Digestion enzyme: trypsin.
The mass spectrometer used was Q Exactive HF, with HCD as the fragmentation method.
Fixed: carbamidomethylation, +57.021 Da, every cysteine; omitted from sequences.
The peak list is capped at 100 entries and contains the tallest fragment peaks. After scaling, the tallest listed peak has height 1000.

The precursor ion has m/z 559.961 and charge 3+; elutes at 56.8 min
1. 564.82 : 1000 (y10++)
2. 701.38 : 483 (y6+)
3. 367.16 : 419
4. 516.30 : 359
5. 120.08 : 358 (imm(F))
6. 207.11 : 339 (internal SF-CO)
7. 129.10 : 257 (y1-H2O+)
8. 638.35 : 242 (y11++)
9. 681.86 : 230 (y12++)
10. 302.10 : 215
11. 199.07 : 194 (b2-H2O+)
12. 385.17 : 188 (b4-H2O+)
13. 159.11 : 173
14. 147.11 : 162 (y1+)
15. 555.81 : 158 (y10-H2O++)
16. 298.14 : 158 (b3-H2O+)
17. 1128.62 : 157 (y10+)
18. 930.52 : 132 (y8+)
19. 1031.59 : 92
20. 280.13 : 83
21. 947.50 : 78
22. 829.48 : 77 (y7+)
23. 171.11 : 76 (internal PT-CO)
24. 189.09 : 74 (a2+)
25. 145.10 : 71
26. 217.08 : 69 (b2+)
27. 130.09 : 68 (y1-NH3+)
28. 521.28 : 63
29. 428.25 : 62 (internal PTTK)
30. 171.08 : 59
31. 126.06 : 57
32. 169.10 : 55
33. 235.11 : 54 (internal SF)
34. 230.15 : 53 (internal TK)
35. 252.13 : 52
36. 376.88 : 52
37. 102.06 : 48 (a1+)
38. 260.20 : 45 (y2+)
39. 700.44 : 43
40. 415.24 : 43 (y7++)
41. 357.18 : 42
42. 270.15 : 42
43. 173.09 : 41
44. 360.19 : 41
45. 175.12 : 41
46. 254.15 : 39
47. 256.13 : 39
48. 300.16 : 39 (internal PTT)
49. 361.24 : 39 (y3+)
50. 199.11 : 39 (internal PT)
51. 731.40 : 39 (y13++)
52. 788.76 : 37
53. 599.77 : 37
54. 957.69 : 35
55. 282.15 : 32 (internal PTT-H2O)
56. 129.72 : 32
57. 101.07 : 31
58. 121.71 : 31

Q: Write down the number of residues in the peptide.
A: Length: 15 residues.

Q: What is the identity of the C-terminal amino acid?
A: K, lysine.

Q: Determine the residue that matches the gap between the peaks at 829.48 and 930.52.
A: Gap: 101.04 | Match: threonine (T) | Residue mass: 101.05

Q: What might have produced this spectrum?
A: ESVSFPTTKPNETLK (secure)